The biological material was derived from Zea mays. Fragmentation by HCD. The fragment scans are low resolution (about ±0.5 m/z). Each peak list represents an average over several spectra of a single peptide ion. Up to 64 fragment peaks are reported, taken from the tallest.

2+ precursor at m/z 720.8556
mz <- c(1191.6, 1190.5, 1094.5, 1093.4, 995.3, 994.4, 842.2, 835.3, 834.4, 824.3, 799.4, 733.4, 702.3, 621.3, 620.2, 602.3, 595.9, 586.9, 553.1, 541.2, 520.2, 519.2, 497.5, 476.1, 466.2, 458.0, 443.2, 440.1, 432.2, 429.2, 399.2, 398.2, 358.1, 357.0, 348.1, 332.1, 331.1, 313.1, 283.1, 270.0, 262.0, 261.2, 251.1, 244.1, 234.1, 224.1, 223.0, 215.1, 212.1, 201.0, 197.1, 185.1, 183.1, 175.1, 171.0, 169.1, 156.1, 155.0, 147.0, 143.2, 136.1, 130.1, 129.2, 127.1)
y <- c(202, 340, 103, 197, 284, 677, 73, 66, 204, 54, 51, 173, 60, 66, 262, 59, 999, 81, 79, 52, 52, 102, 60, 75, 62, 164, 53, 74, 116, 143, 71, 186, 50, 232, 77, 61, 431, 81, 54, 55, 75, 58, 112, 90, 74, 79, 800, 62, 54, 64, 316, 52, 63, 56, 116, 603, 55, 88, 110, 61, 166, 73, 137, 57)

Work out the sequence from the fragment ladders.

The 2+ precursor ion, m/z 720.8556, has neutral mass 1439.697 Da.

Series: y; read from: C-terminus; start: water plus a proton (19.018):
y1 147.0: +128.0 = K/Q
y2 234.1: +87.1 = S
y3 331.1: +97.0 = P
y4 432.2: +101.1 = T
y5 519.2: +87.0 = S
y6 620.2: +101.0 = T
y7 733.4: +113.2 = L/I
y8 834.4: +101.0 = T
y? 994.4: +160.0 = a gap, perhaps C + G
y? 1093.4: +99.0 = V
y? 1190.5: +97.1 = P
End of the y ladder to MH+: 250.2 = a gap, perhaps C + F, or C + M(+15.99), or H + L/I, or S + Y

The b series goes from the N-terminus, and its starting value is a proton (1.007):
b2 251.1: +250.1 = a gap, perhaps C + F, or C + M(+15.99), or H + L/I, or S + Y
b3 348.1: +97.0 = P

Together the steps give {250.1}PV{160.0}TLTSTPS(K/Q), with each open stretch written as its mass. Leu and Ile weigh the same, so both are written L.

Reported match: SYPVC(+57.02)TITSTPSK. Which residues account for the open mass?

SY accounts for the 250.1 gap (calc. 250.095).
C(+57.02) accounts for the 160.0 gap (calc. 160.031).
Total: 1439.697 Da calculated, 1439.697 Da from the precursor.

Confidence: 99%
Explained peaks:
147.0 → y1 +K
234.1 → y2 +S
331.1 → y3 +P
432.2 → y4 +T
519.2 → y5 +S
620.2 → y6 +T
733.4 → y7 +I
834.4 → y8 +T
994.4 → y9 +C(+57.02)
1093.4 → y10 +V
1190.5 → y11 +P
595.9 → y11(2+)
251.1 → b2 +SY
348.1 → b3 +P
313.1 → y3-H2O
602.3 → y6-H2O
586.9 → y11-H2O(2+)
429.2 → b4-H2O
223.0 → a2
136.1 → immonium Y
621.3 → y6 13C
835.3 → y8 13C
995.3 → y9 13C
1094.5 → y10 13C
1191.6 → y11 13C